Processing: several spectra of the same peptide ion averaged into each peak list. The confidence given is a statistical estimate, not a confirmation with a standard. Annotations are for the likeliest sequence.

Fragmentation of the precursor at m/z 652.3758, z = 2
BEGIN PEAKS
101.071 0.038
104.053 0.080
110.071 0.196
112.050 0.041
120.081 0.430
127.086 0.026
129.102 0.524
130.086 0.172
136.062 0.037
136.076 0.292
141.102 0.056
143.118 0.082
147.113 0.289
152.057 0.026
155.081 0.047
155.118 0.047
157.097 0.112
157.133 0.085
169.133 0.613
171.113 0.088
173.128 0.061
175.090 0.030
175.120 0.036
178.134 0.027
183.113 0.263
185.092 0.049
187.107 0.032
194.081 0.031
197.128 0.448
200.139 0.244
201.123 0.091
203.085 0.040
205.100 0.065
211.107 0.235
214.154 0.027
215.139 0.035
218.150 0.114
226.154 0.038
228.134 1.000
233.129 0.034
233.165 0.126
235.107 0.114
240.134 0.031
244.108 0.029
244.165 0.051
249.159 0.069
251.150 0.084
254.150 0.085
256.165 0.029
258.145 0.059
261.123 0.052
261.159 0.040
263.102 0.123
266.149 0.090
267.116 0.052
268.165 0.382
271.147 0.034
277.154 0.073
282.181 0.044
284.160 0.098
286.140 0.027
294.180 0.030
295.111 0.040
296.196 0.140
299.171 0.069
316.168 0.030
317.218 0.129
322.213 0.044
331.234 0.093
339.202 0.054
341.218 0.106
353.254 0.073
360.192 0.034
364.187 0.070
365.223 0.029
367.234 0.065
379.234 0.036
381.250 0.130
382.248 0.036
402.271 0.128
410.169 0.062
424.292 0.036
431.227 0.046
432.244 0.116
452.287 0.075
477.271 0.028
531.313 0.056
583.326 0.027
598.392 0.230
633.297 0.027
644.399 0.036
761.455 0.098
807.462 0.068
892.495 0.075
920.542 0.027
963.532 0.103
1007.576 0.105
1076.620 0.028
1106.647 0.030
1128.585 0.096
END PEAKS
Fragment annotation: 147.113 is y1+, 218.150 is y2+, 331.234 is y3+, 402.271 is y4+, 598.392 is y6+, 761.455 is y7+, 892.495 is y8+, 963.532 is y9+, 1076.620 is y10+, 228.134 is b2+, 341.218 is b3+, 129.102 is y1-H2O+, 130.086 is y1-NH3+, 201.123 is y2-NH3+, 211.107 is b2-NH3+, 200.139 is a2+, 256.165 is int ALA, 268.165 is int PVA, 299.171 is int NIA, 316.168 is int IAM, 360.192 is int YPV, 381.250 is int PVAL, 431.227 is int YPVA, 452.287 is int PVALA, 104.053 is imm M, 136.076 is imm Y, 382.248 is int PVAL M+1
Best hit: LNIAMYPVALAK - high
Elemental formula: C61H102N14O15S; Intensity explained: 45%; Order not fixed by the main ion series: L1-N2, P7-V8

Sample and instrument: In terms of species, the sample is from Escherichia coli. Fragmentation by HCD.